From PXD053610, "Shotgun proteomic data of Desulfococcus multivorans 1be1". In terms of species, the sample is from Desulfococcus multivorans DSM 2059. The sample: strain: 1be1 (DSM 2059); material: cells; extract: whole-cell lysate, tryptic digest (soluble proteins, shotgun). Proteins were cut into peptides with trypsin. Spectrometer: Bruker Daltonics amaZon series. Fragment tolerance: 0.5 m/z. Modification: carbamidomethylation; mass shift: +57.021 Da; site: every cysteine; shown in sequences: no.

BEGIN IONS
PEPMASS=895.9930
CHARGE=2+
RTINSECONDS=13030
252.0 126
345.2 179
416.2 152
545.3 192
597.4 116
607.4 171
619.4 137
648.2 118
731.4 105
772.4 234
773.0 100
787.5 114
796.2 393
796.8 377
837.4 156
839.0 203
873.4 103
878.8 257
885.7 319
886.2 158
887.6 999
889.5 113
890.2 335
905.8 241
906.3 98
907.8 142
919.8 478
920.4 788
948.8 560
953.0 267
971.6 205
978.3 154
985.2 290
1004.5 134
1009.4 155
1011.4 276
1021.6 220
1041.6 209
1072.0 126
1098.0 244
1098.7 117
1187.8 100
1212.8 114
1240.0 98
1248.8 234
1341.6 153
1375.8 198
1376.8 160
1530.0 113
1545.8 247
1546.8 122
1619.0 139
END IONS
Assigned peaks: 345.2: y3, 416.2: y4, 545.3: y5, 885.7: y8, 1212.8: y11, 796.2: y14^2+, 906.3: b8, 1375.8: b12, 1545.8: b14, 889.5: b8-NH3, 1376.8: b12 iso1, 1546.8: b14 iso1
Candidate sequences: {"ISHLQDLVNLLEAVAR": "secure"}
Molecular formula: C79H135N23O24
Theoretical neutral mass: 1790.0050 Da
Matched intensity: 20%
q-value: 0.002
Protein: Chaperonin GroEL (groEL, S7TTN3)
Precursor neutral mass: 1789.971 Da
Residues the ladder does not order: I1-S2, H3-Q5, D6-V8, N9-L11, A15-R16